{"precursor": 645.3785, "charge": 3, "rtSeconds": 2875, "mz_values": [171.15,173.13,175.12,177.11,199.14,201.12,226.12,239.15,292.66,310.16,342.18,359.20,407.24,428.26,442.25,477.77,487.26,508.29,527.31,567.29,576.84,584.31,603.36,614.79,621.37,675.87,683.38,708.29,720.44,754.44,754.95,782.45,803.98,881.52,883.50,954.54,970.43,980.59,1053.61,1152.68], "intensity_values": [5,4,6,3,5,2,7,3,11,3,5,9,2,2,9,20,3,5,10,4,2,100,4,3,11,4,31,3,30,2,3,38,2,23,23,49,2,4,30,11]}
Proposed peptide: IVH(+57.02)TLVYAVVVVPQPSR
Certainty: 0.45
Also possible: (+57.02)-IVHTLVYAVVVVPQPSR [0.20]
Peak labels (first sequence): VV-CO internal = 171.15 | y1 = 175.12 | VV internal = 199.14 | PQ internal = 226.12 | y5++ = 292.66 | y3-NH3 = 342.18 | y3 = 359.20 | b3 = 407.24 | b7++ = 442.25 | b8++ = 477.77 | y4 = 487.26 | b4 = 508.29 | b9++ = 527.31 | y5-NH3 = 567.29 | b10++ = 576.84 | y5 = 584.31 | b5-H2O = 603.36 | b5 = 621.37 | y6 = 683.38 | b6 = 720.44 | y7 = 782.45 | y8 = 881.52 | b7 = 883.50 | b8 = 954.54 | y9 = 980.59 | b9 = 1053.61 | b10 = 1152.68

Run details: Biological source: Drosophila melanogaster. The sample: material: ovary; extract: streptavidin-enriched biotinylated peptides. The digestion used trypsin. Fragmentation: HCD; instrument: Orbitrap Eclipse.